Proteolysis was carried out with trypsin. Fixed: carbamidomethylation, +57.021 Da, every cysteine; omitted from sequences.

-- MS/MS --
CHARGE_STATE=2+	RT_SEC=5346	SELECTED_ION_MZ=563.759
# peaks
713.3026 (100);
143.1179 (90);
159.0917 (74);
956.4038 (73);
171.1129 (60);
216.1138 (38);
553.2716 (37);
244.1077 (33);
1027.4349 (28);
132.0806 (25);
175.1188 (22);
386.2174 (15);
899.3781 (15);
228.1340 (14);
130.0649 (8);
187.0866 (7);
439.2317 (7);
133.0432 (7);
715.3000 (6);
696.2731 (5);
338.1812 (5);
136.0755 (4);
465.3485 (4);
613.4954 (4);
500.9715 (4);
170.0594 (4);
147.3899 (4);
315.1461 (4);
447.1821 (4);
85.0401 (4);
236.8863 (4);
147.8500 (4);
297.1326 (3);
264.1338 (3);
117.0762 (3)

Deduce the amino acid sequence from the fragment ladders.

The precursor m/z of 563.759 at charge 2+ translates to a neutral mass of 1125.503 Da.

y series, C-terminal end first, starting from the mass of water plus a proton (19.018):
y1 175.1188: +156.1010 = R
y2 338.1812: +163.0624 = Y
y3 439.2317: +101.0505 = T
y4 553.2716: +114.0399 = N
y5 713.3026: +160.0310 = C(+57.02)
y6 899.3781: +186.0755 = W
y7 956.4038: +57.0257 = G
y8 1027.4349: +71.0311 = A
Last y -> MH+ (whole peptide): 99.08 = V

b ions: N-terminus first, starting mass one proton (1.007):
b2 171.1129: +170.1056 = a gap that fits A + V, or G + L/I (order open)
b3 228.1340: +57.0211 = G

Match = VAGWCNTYR, mass (calc.) = 1125.503 Da.

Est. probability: 0.99
Fragment annotation:
ion	m/z
y5	713.30
a2	143.12
imm W	159.09
y7	956.40
b2	171.11
internal GW-CO	216.11
y4	553.27
internal GW	244.11
y8	1027.43
y1	175.12
y6	899.38
b3	228.13
y3	439.23
imm C(cam)	133.04
y5-NH3	696.27
y2	338.18
imm Y	136.08
internal AGW	315.15